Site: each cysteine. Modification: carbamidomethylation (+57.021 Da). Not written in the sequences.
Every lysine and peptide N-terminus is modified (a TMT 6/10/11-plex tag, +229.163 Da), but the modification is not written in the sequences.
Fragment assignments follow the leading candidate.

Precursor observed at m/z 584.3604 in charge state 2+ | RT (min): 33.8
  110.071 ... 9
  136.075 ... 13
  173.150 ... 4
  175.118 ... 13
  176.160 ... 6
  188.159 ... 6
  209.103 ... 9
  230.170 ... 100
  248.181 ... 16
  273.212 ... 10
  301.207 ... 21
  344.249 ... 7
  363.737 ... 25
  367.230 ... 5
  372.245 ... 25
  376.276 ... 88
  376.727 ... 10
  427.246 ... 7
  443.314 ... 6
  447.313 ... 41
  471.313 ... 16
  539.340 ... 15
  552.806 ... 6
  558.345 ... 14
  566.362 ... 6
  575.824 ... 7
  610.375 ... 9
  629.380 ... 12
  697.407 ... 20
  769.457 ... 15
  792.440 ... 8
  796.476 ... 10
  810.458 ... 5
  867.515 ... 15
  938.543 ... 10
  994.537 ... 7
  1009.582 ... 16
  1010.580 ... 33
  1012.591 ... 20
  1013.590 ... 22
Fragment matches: 136.075 imm Y; 230.170 whole tag; 273.212 a1; 301.207 b1; 344.249 a2; 372.245 b2; 376.276 y1; 443.314 a3; 471.313 b3; 539.340 y2; 558.345 b4; 610.375 y3; 629.380 b5; 697.407 y4; 792.440 b6; 796.476 y5; 867.515 y6
ID: AAVSAYK
ID confidence: 99%
Molecular formula: C48[13C]8H92N10[15N]2O14; Calculated mass: 1166.7065 Da; Error: -0.2 ppm; Explained intensity: 57%; Backbone bonds with an ion: 6 of 6; Observed mass: 1166.706 Da; Order taken from the database: none

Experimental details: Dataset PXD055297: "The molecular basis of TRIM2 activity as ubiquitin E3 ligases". The study covers Homo sapiens and Mus musculus. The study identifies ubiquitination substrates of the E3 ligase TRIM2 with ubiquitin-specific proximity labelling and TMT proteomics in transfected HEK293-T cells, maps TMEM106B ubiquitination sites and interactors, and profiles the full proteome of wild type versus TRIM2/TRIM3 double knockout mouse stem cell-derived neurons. Sample conditions: method: TMT isobaric labelling, high pH reversed-phase fractionation, nanoLC-MS/MS DDA; fraction: fraction 3. The proteins underwent trypsin digestion. The experiment used HCD for fragmentation.